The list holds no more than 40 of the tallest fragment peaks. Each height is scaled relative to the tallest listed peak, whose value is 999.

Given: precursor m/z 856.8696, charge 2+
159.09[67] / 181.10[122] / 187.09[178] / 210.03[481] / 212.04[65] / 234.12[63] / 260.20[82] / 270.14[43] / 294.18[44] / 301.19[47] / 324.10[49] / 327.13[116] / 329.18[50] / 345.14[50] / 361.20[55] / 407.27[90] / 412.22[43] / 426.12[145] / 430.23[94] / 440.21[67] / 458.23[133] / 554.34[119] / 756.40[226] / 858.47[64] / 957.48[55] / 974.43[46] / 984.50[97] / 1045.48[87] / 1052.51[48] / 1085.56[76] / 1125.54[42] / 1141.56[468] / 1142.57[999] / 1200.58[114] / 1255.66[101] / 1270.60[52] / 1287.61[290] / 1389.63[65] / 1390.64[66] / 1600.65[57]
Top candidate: YC[Carbamidomethyl]GSSLADYEC[Carbamidomethyl]LFK
Conf.: fairly confident
Chemical formula: C75H109N17O25S2; Error: +1.4 ppm
Marked peaks: y2 = 294.18 | b2 = 324.10 | y3 = 407.27 | y7 = 974.43 | y8 = 1045.48 | y12 = 1389.63 | y12 isotope = 1390.64

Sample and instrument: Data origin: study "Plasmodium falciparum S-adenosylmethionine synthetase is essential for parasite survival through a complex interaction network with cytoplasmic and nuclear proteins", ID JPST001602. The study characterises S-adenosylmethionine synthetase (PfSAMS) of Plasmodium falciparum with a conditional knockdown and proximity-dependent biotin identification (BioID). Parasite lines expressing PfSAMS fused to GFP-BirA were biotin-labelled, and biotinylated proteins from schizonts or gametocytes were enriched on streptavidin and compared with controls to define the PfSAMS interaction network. Enzyme used for proteolysis: trypsin. Precursors were fragmented using HCD.